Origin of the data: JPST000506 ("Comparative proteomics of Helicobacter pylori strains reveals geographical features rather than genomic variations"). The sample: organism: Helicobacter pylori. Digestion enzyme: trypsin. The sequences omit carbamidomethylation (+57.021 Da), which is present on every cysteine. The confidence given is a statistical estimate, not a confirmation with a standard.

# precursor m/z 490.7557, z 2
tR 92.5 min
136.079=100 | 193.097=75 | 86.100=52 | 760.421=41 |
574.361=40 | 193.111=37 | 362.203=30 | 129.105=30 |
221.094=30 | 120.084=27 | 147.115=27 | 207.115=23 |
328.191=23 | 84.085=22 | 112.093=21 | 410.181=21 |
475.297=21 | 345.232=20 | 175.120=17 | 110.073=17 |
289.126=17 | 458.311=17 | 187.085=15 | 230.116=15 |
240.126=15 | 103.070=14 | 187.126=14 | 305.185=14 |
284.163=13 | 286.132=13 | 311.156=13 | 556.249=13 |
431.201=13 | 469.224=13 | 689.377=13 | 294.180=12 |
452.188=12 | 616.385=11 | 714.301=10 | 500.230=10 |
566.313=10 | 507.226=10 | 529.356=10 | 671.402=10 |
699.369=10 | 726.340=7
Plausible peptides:
#1 GYADVLGSAK 99%
Modified residues: none; Molecular formula: C43H69N11O15; Precursor error: -0.6 ppm; Share of listed intensity explained: 47%; Bond coverage: 7 of 9; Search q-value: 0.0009; Stretches of unproven order: G1-Y2, S8-A9
Fragment assignments:
  86.100 L/I immonium
  136.079 Y immonium
  147.115 y1
  193.097 a2
  221.094 b2
  305.185 y3
  328.191 internal DVL
  362.203 y4
  475.297 y5
  574.361 y6
  689.377 y7
  760.421 y8